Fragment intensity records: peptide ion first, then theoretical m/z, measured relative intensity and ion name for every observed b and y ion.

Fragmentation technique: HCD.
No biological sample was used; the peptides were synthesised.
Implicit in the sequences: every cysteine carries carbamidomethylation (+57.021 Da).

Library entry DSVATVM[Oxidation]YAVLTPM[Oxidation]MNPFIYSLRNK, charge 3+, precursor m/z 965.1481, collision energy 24
[813.910,500] (y13++)
[864.434,749] (y14++)
[920.976,500] (y15++)
[970.510,500] (y16++)
[1006.029,500] (y17++)
[1087.560,500] (y18++)
[1161.078,999] (y19++)
[1210.612,250] (y20++)
[1261.136,500] (y21++)
[1296.655,500] (y22++)

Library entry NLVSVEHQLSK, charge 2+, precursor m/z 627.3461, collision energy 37
[147.113,140] (y1+)
[228.134,999] (b2+)
[234.145,220] (y2+)
[306.677,10] (y5++)
[327.203,380] (b3+)
[347.229,80] (y3+)
[414.235,30] (b4+)
[420.732,40] (y7++)
[464.248,120] (y8++)
[475.287,260] (y4+)
[513.783,50] (y9++)
[612.346,430] (y5+)
[741.389,290] (y6+)
[779.405,20] (b7+)
[840.457,130] (y7+)
[907.463,30] (b8+)
[927.489,649] (y8+)
[1026.558,310] (y9+)

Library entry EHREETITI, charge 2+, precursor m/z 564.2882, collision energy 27
[132.102,170] (y1+)
[233.150,999] (y2+)
[267.109,40] (b2+)
[341.151,20] (b5++)
[346.234,20] (y3+)
[391.675,250] (b6++)
[423.210,10] (b3+)
[448.217,360] (b7++)
[498.741,629] (b8++)
[499.767,30] (y8++)
[552.253,20] (b4+)
[681.295,80] (b5+)
[782.343,370] (b6+)
[861.468,70] (y7+)
[895.427,909] (b7+)
[996.474,180] (b8+)

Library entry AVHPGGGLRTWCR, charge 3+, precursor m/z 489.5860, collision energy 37
[171.113,20] (b2+)
[175.119,130] (y1+)
[308.172,100] (b3+)
[335.150,20] (y2+)
[503.256,30] (y8++)
[521.229,20] (y3+)
[531.767,130] (y9++)
[580.293,999] (y10++)
[622.277,50] (y4+)
[648.823,50] (y11++)

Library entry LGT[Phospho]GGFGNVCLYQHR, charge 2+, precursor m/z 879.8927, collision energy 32
[171.113,50] (b2+)
[175.119,280] (y1+)
[312.178,310] (y2+)
[352.127,60] (b3+)
[440.236,350] (y3+)
[545.267,30] (y8++)
[573.777,90] (y9++)
[603.300,460] (y4+)
[647.311,230] (y10++)
[675.822,70] (y11++)
[704.333,320] (y12++)
[716.384,310] (y5+)
[784.303,40] (b8+)
[876.414,999] (y6+)
[975.483,420] (y7+)
[1089.526,270] (y8+)
[1146.547,729] (y9+)
[1293.616,220] (y10+)
[1350.637,170] (y11+)
[1407.659,140] (y12+)

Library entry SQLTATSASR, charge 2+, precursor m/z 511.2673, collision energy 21
[175.119,10] (y1+)
[216.098,999] (b2+)
[262.151,20] (y2+)
[329.182,350] (b3+)
[333.188,30] (y3+)
[403.722,50] (y8++)
[420.220,100] (y4+)
[430.230,130] (b4+)
[467.751,40] (y9++)
[501.267,50] (b5+)
[521.268,270] (y5+)
[592.305,330] (y6+)
[602.314,20] (b6+)
[693.353,779] (y7+)
[806.437,919] (y8+)

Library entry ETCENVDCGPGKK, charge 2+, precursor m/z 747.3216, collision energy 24
[632.276,999] (y11++)
[646.334,999] (y6+)
[682.800,500] (y12++)
[761.361,749] (y7+)
[848.309,250] (b7+)
[974.472,500] (y9+)

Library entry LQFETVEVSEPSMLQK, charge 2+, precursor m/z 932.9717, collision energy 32
[147.113,150] (y1+)
[242.150,999] (b2+)
[275.171,150] (y2+)
[388.255,280] (y3+)
[389.218,190] (b3+)
[518.261,90] (b4+)
[519.296,150] (y4+)
[574.287,20] (y10++)
[606.328,60] (y5+)
[619.309,50] (b5+)
[674.345,10] (y12++)
[703.381,989] (y6+)
[718.377,20] (b6+)
[832.423,400] (y7+)
[847.420,40] (b7+)
[919.455,500] (y8+)
[946.488,10] (b8+)
[1018.524,519] (y9+)
[1147.566,490] (y10+)
[1246.635,150] (y11+)
[1347.682,340] (y12+)
[1476.725,80] (y13+)
[1623.793,120] (y14+)

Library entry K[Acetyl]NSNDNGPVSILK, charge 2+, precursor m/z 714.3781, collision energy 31
[147.113,480] (y1+)
[260.197,490] (y2+)
[285.156,779] (b2+)
[372.188,310] (b3+)
[373.281,200] (y3+)
[460.313,589] (y4+)
[486.231,60] (b4+)
[601.258,50] (b5+)
[656.434,230] (y6+)
[713.456,420] (y7+)
[827.499,390] (y8+)
[942.525,450] (y9+)
[1056.568,360] (y10+)
[1143.600,999] (y11+)
[1257.643,470] (y12+)

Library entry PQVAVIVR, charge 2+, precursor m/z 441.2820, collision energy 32
[175.119,210] (y1+)
[226.119,719] (b2+)
[274.187,50] (y2+)
[325.187,110] (b3+)
[387.271,130] (y3+)
[396.224,40] (b4+)
[486.340,150] (y4+)
[495.293,20] (b5+)
[557.377,639] (y5+)
[656.445,999] (y6+)
[784.504,490] (y7+)

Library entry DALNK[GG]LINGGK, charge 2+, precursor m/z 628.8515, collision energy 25
[147.113,110] (y1+)
[187.071,270] (b2+)
[204.134,80] (y2+)
[261.156,380] (y3+)
[300.155,260] (b3+)
[375.199,689] (y4+)
[414.198,110] (b4+)
[422.256,40] (y7++)
[479.277,480] (y8++)
[488.283,490] (y5+)
[535.819,999] (y9++)
[571.338,240] (y10++)
[601.367,629] (y6+)
[656.336,240] (b5+)
[769.420,210] (b6+)
[843.505,400] (y7+)
[882.504,180] (b7+)
[957.548,789] (y8+)
[996.547,130] (b8+)
[1070.632,130] (y9+)
[1110.590,40] (b10+)

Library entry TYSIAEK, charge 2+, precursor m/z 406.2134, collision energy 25
[147.113,50] (y1+)
[265.118,160] (b2+)
[276.155,50] (y2+)
[347.193,140] (y3+)
[352.150,20] (b3+)
[355.690,30] (y6++)
[460.277,60] (y4+)
[547.309,999] (y5+)
[710.372,140] (y6+)

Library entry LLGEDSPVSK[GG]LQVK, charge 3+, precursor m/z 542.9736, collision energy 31
[147.113,210] (y1+)
[227.175,400] (b2+)
[246.181,210] (y2+)
[284.197,40] (b3+)
[365.235,20] (y5++)
[374.240,170] (y3+)
[408.751,80] (y6++)
[458.285,10] (y7++)
[487.324,280] (y4+)
[506.811,899] (y8++)
[528.266,20] (b5+)
[550.327,290] (y9++)
[607.841,150] (y10++)
[615.298,130] (b6+)
[672.362,100] (y11++)
[700.873,999] (y12++)
[712.351,50] (b7+)
[729.462,210] (y5+)
[757.415,370] (y13++)
[811.420,20] (b8+)
[816.494,899] (y6+)
[915.562,200] (y7+)
[1012.615,859] (y8+)
[1099.647,130] (y9+)
[1214.674,100] (y10+)

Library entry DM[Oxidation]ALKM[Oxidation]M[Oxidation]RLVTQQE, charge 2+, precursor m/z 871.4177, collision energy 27
[263.070,300] (b2+)
[276.119,500] (y2+)
[334.107,899] (b3+)
[447.191,200] (b4+)
[505.225,400] (y4+)
[619.309,200] (b10++)
[648.326,200] (y10++)
[704.868,200] (y11++)
[733.862,599] (b12++)
[740.387,300] (y12++)
[797.891,999] (b13++)
[813.904,599] (y13++)
[1020.514,200] (y8+)
[1167.550,300] (y9+)
[1237.610,300] (b10+)
[1295.645,200] (y10+)